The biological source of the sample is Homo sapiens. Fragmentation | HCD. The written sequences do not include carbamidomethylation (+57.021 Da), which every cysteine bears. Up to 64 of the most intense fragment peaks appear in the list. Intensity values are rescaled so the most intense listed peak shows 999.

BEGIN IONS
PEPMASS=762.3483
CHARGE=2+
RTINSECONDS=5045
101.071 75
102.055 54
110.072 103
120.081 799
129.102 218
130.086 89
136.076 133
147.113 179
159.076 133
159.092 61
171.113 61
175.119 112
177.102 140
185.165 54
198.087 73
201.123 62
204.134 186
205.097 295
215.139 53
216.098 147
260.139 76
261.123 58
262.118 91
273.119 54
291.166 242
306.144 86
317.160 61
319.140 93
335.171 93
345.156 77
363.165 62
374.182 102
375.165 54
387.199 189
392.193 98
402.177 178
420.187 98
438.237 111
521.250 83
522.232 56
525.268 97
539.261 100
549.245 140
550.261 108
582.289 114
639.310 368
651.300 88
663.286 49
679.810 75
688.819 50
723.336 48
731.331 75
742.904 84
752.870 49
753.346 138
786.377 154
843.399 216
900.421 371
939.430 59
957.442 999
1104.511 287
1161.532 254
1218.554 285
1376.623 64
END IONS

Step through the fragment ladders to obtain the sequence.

At charge 2+, a precursor m/z of 762.3483 gives a neutral mass of 1522.682 Da.

With water plus a proton (19.018) as the starting point, the y ladder from the C-terminus reads:
y1 147.113: +128.095 = K
y2 204.134: +57.021 = G
y3 291.166: +87.032 = S
y4 438.237: +147.071 = F
y5 525.268: +87.031 = S
y6 582.289: +57.021 = G
y7 639.310: +57.021 = G
y8 786.377: +147.067 = F
y9 843.399: +57.022 = G
y10 900.421: +57.022 = G
y11 957.442: +57.021 = G
y12 1104.511: +147.069 = F
y13 1161.532: +57.021 = G
y14 1218.554: +57.022 = G
y16 1376.623: +158.069 = a gap, perhaps A + S, or G + T
Gap between the last y ion and the whole peptide (MH+): 147.07 = F

b ions read from the N-terminal end; the starting point is a proton (1.007):
b2 205.097: +204.090 = a gap, perhaps F + G
b3 306.144: +101.047 = T
b4 363.165: +57.021 = G
b5 420.187: +57.022 = G

The complement of y 1376.623 lies 57.02 from b 205.097: G

Assigned peptide FGTGGFGGGFGGSFSGK, theoretical mass 1522.684 Da.

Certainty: very high
Identified fragments:
ion	m/z
y1	147.113
y2	204.134
y3	291.166
y4	438.237
y5	525.268
y6	582.289
y7	639.310
y8	786.377
y9	843.399
y10	900.421
y11	957.442
y12	1104.511
y13	1161.532
y14	1218.554
y16	1376.623
y16^2+	688.819
b2	205.097
b3	306.144
b4	363.165
b5	420.187
y1-H2O	129.102
y1-NH3	130.086
y11-H2O	939.430
y15-H2O^2+	651.300
y16-H2O^2+	679.810
b4-H2O	345.156
b5-H2O	402.177
b6-H2O	549.245
b8-H2O	663.286
a2	177.102
a4	335.171
a5	392.193
p-H2O^2+	753.346
int. GT	159.076
int. GTG-H2O	198.087
int. GTG	216.098
int. GGF	262.118
int. GTGG	273.119
int. GGFG	319.140
immonium F	120.081